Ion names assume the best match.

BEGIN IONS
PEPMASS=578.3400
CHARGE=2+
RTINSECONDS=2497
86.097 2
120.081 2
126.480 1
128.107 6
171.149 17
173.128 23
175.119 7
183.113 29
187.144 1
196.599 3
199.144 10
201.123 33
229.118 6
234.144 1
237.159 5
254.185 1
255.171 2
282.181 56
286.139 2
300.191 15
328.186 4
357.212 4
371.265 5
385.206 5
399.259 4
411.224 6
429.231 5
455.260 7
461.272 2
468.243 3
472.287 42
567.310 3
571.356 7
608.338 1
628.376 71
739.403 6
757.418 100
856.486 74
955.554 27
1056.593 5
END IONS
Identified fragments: 175.119 y1, 472.287 y4, 571.356 y5, 628.376 y6, 757.418 y7, 856.486 y8, 955.554 y9, 1056.593 y10, 201.123 b2, 300.191 b3, 399.259 b4, 455.260 y4-NH3, 739.403 y7-H2O, 183.113 b2-H2O, 282.181 b3-H2O, 567.310 b6-H2O, 173.128 a2, 371.265 a4, 171.149 internal VV-CO, 199.144 internal VV, 229.118 internal VE, 286.139 internal VEG, 328.186 internal VVE, 385.206 internal VVEG, 429.231 internal TVVE
Match: VTVVEGVPTVR
Match confidence: 99%
Modifications: none | Theoretical neutral mass: 1154.6659 Da | Share of listed intensity explained: 93% | Cleavages seen: 8 of 10 | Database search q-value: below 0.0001 | Species: Sordaria macrospora | Observed mass: 1154.665 Da

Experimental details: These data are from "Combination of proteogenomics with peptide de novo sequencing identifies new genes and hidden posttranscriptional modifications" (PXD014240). organism=Sordaria macrospora. The digesting enzyme was trypsin.